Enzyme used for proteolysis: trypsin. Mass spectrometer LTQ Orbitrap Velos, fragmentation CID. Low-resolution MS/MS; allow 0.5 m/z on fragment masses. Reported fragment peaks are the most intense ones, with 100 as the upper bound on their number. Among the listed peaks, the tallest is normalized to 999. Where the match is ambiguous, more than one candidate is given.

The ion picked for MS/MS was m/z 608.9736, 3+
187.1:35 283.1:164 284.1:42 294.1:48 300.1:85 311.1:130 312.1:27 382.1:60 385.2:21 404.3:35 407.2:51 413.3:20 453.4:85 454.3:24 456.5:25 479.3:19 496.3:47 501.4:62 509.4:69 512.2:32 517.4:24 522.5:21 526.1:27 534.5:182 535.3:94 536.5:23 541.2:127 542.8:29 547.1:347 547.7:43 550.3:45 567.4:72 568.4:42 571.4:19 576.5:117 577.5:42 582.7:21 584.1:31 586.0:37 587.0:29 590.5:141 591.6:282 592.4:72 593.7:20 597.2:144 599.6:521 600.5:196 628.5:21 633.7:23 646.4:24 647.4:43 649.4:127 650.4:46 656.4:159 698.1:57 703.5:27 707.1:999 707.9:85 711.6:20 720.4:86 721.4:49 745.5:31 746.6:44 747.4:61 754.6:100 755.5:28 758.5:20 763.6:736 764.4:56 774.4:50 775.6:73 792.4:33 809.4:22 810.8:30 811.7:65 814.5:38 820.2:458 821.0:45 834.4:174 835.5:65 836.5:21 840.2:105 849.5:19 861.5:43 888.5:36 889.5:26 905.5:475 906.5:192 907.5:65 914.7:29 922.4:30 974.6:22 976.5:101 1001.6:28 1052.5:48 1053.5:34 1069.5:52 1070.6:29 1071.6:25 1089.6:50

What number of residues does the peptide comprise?
15 amino acid residues.

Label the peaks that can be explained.
y11(2+) 707.1 | y12(2+) 763.6 | y13(2+) 820.2 | y13(3+) 547.1 | y9(2+) 591.6 | y8(2+) 534.5 | y10(2+) 656.4 | b10(2+) 590.5 | b14(2+) 840.2 | y12-18(2+) 754.6 | b3 300.1 | y6 774.4 | y3 404.3 | b2 187.1 | b4 413.3 | b7 758.5

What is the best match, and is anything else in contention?
GELLTEDRHQELQEK [confident]